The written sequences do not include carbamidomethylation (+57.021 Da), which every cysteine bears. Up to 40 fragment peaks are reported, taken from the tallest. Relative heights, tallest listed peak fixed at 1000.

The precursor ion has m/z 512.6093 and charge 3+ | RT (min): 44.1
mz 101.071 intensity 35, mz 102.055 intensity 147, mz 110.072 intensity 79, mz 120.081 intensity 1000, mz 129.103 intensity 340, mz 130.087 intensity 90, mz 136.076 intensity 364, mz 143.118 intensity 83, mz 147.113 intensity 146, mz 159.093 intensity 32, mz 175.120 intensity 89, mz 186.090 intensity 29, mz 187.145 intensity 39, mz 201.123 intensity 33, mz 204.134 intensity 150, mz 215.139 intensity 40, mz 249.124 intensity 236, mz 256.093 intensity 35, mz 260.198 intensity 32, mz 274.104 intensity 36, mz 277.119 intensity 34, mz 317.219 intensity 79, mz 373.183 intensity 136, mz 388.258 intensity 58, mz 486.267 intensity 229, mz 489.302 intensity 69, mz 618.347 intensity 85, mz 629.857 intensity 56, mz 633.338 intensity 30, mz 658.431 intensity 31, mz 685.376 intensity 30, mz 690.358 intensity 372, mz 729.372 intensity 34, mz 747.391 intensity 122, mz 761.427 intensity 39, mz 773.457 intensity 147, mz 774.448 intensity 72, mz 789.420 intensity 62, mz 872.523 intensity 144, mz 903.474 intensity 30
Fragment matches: 102.055 imm. E, 120.081 imm. F, 129.103 y1-H2O, 130.087 y1-NH3, 147.113 y1, 204.134 y2, 317.219 y3, 373.183 b3, 388.258 y4, 486.267 b4, 489.302 y5, 618.347 y6, 633.338 b5, 690.358 b6, 729.372 y7-H2O, 747.391 y7, 761.427 a7, 789.420 b7, 903.474 y9
Interpretation: RTDIFGVEETAIGK, probability 0.99
Modifications: none | Chemical formula: C67H110N18O23 | Monoisotopic mass: 1534.7991 Da | Bonds covered: 11 of 13 | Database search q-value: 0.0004 | Protein: Splicing factor 3A subunit 1 (SF3A1, Q15459) | Species: Homo sapiens | Precursor neutral mass: 1534.806 Da

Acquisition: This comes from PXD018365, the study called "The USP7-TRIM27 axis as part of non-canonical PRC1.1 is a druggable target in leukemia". The sample analysed here came from Homo sapiens. Recorded for this sample: strain: K562; genotype: expressing GFP-RING1B; treatment: vehicle (DMSO); extract: GFP-Trap pull-down. Proteins were subjected to digestion with trypsin. Fragmentation was carried out by HCD, with Q Exactive as the instrument.